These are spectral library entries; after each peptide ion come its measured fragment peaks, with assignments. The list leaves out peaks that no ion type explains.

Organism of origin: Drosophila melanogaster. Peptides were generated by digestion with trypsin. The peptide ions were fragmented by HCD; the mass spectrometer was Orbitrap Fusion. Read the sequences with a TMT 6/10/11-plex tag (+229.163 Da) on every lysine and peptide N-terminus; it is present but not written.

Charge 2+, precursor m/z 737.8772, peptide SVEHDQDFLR
120.081 (I=8) = F immonium
157.108 (I=3) = y(1)-H2O
158.092 (I=11) = y(1)-NH3
175.119 (I=75) = y(1)
230.170 (I=71) = cleaved tag
233.164 (I=10) = int. FL-CO
244.092 (I=9) = int. DQ
249.098 (I=4) = int. EH-H2O
253.093 (I=9) = int. HD
261.159 (I=5) = int. FL
267.108 (I=4) = int. EH
271.176 (I=11) = y(2)-NH3
288.202 (I=8) = y(2)
289.206 (I=19) = a(1)
317.201 (I=44) = b(1)
359.119 (I=8) = int. DQD
364.124 (I=3) = int. EHD-H2O
381.150 (I=4) = int. HDQ
382.135 (I=4) = int. EHD
388.275 (I=19) = a(2)
391.160 (I=6) = int. QDF
398.259 (I=4) = b(2)-H2O
399.202 (I=23) = b(5)++
416.270 (I=31) = b(2)
418.244 (I=8) = y(3)-NH3
435.270 (I=100) = y(3)
463.231 (I=14) = b(6)++
496.178 (I=11) = int. HDQD
511.739 (I=10) = b(7)-H2O++
512.233 (I=10) = b(7)-NH3++
517.317 (I=18) = a(3)
520.745 (I=74) = b(7)++
533.270 (I=6) = y(4)-NH3
545.312 (I=66) = b(3)
550.297 (I=8) = y(4)
594.279 (I=10) = b(8)++
594.780 (I=11) = b(8)++ 13C
654.376 (I=10) = a(4)
660.345 (I=8) = y(5)-H2O
661.325 (I=8) = y(5)-NH3
678.355 (I=85) = y(5)
682.370 (I=19) = b(4)
776.355 (I=4) = y(6)-NH3
779.386 (I=3) = b(5)-H2O
793.383 (I=14) = y(6)
797.397 (I=54) = b(5)
913.411 (I=3) = y(7)-NH3
925.456 (I=6) = b(6)
930.441 (I=28) = y(7)
1022.470 (I=3) = b(7)-H2O
1040.482 (I=36) = b(7)
1059.483 (I=12) = y(8)
1158.550 (I=10) = y(9)
1159.554 (I=13) = a(8)
1187.551 (I=6) = b(8)
1188.553 (I=6) = b(8) 13C
Posterior probability: 99%